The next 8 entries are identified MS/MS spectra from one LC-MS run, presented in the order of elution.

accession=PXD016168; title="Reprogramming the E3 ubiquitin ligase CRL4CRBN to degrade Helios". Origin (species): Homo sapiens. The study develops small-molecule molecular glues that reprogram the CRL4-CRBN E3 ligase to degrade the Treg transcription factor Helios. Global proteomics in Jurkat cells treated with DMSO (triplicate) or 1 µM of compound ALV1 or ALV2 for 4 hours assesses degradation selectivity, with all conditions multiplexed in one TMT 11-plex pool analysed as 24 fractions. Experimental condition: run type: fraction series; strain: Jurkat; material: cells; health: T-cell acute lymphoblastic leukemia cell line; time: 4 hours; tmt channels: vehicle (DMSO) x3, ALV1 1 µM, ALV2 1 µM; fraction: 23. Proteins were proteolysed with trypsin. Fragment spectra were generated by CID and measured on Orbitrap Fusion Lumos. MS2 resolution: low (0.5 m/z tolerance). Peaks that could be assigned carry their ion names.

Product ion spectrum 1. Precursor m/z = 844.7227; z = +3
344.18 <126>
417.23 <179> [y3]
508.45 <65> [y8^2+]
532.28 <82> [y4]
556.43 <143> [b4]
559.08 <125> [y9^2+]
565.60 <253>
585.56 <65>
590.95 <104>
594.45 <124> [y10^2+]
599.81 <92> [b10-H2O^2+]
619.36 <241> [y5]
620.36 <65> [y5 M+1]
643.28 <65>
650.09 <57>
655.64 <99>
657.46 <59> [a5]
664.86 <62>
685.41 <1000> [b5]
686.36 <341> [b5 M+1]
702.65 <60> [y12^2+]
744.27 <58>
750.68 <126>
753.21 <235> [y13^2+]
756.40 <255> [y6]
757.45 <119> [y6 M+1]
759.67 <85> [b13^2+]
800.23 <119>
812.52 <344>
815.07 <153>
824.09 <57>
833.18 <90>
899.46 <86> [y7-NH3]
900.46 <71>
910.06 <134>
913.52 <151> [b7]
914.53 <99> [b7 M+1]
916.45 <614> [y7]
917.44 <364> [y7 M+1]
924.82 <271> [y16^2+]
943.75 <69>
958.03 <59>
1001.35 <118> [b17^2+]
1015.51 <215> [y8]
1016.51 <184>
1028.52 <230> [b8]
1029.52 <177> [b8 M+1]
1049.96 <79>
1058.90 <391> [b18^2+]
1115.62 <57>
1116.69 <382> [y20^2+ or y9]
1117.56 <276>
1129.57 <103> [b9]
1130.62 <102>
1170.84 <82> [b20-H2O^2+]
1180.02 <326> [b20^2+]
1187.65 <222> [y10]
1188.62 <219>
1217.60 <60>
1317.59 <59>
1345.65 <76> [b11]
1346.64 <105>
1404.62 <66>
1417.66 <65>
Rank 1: [TMT6plex]-AGPTEPMDTSEATVC[Carbamidomethyl]HSDLER
Posterior probability: 99%
Molecular formula: C100[13C]4H167N28[15N]O40S2; Explained intensity: 68%

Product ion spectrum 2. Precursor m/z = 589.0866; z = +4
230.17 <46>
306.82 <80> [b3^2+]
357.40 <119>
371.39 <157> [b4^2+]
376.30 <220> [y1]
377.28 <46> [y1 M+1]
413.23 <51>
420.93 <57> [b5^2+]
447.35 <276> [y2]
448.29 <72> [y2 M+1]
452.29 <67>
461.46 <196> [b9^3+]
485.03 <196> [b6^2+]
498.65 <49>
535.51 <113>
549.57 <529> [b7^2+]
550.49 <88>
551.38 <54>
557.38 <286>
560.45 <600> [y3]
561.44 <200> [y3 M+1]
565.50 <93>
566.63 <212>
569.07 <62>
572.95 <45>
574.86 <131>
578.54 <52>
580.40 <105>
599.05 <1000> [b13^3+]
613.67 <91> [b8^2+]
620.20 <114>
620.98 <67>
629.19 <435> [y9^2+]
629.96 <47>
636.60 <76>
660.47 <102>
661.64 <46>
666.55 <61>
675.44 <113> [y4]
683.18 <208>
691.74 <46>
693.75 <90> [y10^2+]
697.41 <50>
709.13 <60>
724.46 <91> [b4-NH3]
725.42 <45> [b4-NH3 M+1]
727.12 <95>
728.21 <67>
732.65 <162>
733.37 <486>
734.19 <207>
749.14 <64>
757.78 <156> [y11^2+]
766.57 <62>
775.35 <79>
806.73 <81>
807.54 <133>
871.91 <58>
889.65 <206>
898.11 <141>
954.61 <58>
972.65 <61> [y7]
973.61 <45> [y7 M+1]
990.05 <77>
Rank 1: [TMT6plex]-RPEEVQEQRPSLDLAK[TMT6plex]
Posterior probability: 99%
Molecular formula: C96[13C]8H175N27[15N]2O32; Explained intensity: 52%

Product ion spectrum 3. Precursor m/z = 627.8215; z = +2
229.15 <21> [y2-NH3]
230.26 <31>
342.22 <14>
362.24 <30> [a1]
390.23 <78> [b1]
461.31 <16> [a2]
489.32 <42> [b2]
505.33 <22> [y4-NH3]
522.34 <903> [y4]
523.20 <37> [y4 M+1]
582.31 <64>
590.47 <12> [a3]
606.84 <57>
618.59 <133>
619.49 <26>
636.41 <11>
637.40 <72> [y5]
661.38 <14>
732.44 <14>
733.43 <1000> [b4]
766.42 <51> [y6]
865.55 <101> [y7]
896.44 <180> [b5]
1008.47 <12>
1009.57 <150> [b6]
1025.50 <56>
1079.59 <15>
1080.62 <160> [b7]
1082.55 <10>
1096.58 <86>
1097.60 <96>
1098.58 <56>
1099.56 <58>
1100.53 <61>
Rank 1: [TMT6plex]-C[Carbamidomethyl]VEDYLAR
Posterior probability: 99%
Molecular formula: C51[13C]4H88N13[15N]O17S; Explained intensity: 78%

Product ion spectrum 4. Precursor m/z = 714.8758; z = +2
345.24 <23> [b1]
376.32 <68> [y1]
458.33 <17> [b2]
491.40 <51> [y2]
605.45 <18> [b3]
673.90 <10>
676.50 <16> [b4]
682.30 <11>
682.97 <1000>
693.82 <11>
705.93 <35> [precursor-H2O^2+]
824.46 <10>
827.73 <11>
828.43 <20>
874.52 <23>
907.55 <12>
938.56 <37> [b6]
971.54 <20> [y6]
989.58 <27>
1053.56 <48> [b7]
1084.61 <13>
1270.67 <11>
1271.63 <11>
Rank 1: [TMT6plex]-DIFAM[Oxidation]DDK[TMT6plex]
Posterior probability: 95%
Other contenders: [TMT6plex]-DLFDSMDK[TMT6plex], probability 5%
More than one peptide fits the precursor and some of the fragments.
Molecular formula: C57[13C]8H103N11[15N]2O20S; Explained intensity: 22%

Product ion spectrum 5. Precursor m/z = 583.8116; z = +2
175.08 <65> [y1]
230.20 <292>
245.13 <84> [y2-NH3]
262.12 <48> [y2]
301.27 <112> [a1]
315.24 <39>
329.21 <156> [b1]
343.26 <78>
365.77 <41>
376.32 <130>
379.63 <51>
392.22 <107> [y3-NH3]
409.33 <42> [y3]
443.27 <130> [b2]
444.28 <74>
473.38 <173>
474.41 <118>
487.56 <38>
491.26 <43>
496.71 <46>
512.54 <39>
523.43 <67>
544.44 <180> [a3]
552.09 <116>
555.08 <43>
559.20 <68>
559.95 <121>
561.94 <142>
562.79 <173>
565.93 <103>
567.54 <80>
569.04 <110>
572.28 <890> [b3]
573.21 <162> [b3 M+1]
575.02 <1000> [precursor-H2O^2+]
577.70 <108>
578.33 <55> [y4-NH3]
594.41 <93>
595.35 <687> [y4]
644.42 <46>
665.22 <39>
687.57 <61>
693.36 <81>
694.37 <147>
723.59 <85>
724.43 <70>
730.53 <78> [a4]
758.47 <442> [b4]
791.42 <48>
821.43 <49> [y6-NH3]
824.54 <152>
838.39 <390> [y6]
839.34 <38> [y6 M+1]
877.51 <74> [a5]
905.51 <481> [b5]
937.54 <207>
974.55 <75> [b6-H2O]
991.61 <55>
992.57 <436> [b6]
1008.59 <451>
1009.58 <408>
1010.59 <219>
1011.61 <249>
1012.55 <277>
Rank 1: [TMT6plex]-VNEWFSR
Posterior probability: 99%
Molecular formula: C51[13C]4H80N13[15N]O14; Explained intensity: 54%

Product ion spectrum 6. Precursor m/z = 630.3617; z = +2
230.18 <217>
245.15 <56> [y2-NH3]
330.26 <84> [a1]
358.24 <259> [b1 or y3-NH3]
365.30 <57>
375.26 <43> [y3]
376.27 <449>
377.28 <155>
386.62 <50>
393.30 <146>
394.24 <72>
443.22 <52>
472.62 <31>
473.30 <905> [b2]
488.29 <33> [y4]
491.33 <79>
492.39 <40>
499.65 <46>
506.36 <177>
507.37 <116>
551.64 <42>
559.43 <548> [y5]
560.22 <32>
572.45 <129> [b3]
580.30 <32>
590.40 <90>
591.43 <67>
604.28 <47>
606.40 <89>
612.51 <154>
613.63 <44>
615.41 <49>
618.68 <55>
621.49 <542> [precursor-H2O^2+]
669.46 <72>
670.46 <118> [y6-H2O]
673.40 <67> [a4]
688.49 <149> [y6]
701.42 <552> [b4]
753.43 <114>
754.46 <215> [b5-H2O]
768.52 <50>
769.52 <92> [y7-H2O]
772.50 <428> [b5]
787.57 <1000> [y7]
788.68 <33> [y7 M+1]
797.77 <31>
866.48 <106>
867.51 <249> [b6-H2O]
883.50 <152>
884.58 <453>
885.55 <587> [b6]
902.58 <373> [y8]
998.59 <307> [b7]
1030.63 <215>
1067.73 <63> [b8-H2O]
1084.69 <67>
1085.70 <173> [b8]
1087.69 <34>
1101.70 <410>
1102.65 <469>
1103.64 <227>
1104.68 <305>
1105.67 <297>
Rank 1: [TMT6plex]-QDVEALLSR
Posterior probability: 99%
Molecular formula: C51[13C]4H95N14[15N]O18; Explained intensity: 57%

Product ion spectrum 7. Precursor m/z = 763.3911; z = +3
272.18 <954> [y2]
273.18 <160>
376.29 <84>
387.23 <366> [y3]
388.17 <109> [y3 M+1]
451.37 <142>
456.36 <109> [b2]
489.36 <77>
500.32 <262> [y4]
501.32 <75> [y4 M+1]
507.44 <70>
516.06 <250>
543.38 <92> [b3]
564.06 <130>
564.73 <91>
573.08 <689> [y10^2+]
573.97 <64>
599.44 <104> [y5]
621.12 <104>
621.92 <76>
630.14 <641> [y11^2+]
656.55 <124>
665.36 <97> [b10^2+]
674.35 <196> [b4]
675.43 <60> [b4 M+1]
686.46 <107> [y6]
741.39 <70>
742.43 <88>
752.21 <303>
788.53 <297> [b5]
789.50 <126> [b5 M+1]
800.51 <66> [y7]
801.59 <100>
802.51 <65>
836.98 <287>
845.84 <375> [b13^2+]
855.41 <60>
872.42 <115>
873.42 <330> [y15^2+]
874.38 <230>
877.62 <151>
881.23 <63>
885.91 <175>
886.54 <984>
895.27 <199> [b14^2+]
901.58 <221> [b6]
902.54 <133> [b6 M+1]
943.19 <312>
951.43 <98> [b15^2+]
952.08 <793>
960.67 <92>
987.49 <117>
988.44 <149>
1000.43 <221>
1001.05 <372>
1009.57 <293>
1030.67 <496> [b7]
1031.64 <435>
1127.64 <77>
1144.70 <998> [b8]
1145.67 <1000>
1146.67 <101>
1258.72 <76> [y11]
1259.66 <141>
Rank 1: [TMT6plex]-LLSMNLENPSC[Carbamidomethyl]NSVLDPR
Posterior probability: 99%
Molecular formula: C93[13C]4H163N26[15N]O32S2; Explained intensity: 47%

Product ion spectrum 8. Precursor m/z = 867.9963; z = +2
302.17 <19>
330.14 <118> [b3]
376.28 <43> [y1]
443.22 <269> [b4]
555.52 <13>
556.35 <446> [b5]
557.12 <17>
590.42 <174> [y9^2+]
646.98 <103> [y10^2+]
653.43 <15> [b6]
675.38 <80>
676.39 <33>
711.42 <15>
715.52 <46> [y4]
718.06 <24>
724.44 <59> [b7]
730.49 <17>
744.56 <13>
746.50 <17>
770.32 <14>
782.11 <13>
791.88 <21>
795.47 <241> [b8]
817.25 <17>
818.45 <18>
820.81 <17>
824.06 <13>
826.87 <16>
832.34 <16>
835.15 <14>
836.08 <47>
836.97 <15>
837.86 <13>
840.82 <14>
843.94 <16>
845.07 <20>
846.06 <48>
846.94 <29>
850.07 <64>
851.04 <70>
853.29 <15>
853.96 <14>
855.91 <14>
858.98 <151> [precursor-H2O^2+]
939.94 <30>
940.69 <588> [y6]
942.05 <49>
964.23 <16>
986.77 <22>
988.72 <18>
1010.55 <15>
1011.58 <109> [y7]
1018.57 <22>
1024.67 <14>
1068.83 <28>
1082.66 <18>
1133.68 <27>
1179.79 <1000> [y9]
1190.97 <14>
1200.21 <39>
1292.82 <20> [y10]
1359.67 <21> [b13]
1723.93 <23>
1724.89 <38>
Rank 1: [Acetyl]-TDALLPAAPQPLEK[TMT6plex]
Posterior probability: 99%
Molecular formula: C76[13C]4H132N17[15N]O24; Explained intensity: 75%